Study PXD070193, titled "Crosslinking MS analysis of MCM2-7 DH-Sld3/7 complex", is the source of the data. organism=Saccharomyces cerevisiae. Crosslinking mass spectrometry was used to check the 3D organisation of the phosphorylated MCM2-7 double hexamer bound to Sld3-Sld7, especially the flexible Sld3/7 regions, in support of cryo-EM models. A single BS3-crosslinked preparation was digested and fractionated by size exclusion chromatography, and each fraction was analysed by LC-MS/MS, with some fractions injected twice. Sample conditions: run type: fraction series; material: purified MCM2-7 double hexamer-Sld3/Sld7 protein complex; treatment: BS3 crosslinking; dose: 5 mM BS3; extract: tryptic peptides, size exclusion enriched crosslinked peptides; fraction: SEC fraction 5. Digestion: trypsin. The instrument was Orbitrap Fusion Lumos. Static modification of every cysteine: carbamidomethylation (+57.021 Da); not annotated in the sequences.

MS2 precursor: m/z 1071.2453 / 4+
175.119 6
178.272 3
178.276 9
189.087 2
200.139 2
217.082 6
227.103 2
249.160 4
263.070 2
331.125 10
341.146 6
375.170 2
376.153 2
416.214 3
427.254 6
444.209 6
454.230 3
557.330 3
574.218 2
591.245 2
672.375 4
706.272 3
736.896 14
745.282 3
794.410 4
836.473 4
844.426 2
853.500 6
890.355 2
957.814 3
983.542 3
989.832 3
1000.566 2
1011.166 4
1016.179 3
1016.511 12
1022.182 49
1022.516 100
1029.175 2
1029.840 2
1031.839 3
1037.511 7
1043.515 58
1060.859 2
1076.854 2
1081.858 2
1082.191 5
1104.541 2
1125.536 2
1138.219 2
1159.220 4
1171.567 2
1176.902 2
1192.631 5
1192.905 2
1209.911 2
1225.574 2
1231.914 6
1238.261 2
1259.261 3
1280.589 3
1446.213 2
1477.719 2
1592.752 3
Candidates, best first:
1. SENLM(+15.99)DTTMDPPSSM(+15.99)NDALREVVEDETELFPPNLTRR | possible, 55%
2. SENLM(+15.99)DTTM(+15.99)DPPSSMNDALREVVEDETELFPPNLTRR | possible, 45%
Taxon: Saccharomyces cerevisiae
Fragment assignments for the first candidate: {"y1": 175.119, "a2": 189.087, "b2": 217.082, "internal-M(+15.99)D": 263.070, "b3": 331.125, "internal-NLM(+15.99)": 375.170, "internal-LM(+15.99)D": 376.153, "a4": 416.214, "y7 2+": 427.254, "b4": 444.209, "y9 2+": 557.330, "b5-NH3": 574.218, "b5": 591.245, "y11 2+": 672.375, "b6": 706.272, "y12 2+": 736.896, "y13 2+": 794.410, "y7-NH3": 836.473, "y7": 853.500, "b8-H2O": 890.355, "y8-NH3": 983.542, "y8": 1000.566, "y26 3+": 1011.166, "y17 2+": 1022.516, "y27 3+": 1043.515, "y28 3+": 1081.858, "y28 3+ M+1": 1082.191, "y29 3+": 1125.536, "y30 3+": 1159.220, "y20 2+": 1192.631, "y31 3+": 1192.905}